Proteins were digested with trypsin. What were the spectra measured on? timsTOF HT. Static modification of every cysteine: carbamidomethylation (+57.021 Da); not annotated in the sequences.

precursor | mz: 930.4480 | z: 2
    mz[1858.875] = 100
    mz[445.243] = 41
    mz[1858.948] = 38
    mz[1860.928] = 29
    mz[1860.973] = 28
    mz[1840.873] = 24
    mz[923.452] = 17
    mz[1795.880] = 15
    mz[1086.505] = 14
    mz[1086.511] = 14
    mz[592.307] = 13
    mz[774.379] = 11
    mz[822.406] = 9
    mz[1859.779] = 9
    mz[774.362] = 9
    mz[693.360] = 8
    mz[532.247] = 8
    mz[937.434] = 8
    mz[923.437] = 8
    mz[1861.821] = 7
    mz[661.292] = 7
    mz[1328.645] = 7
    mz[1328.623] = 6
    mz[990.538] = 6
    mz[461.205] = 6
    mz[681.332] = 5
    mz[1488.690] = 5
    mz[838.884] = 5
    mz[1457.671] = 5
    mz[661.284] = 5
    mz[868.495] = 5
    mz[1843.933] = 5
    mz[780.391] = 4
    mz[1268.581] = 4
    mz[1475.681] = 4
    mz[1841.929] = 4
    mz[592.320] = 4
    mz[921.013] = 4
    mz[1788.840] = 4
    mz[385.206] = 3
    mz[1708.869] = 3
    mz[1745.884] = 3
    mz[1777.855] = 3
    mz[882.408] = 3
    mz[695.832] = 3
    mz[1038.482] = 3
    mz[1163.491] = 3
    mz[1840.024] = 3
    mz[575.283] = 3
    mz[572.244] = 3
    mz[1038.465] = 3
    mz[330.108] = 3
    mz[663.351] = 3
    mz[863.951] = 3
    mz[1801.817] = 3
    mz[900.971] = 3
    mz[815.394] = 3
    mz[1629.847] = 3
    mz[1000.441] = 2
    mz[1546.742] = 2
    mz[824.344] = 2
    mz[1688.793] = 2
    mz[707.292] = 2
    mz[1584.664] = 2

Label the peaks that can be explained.
b4	385.21
y4	445.24
int LEAM[Oxidation]	461.21
b5	532.25
y5-NH3	575.28
y5	592.31
b6	661.28
y6	693.36
b7	774.36
y7	822.41
y8	923.45
b8	937.43
b9	1038.48
y9	1086.51
b11	1268.58
y11	1328.65
y12-H2O	1457.67
y12	1475.68
y15	1788.84

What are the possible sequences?
  ALEAM[Oxidation]ELYTETFPNSK | 99%

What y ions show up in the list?
y4, y5, y6, y7, y8, y9, y11, y12 and y15.

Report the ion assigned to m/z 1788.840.
m/z 1788.840, ion y15, the last 15 residues (LEAMELYTETFPNSK), charge 1+.

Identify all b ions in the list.
b4, b5, b6, b7, b8, b9 and b11.

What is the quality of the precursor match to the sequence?
A theoretical m/z of 930.4402 puts the error at +8.4 ppm.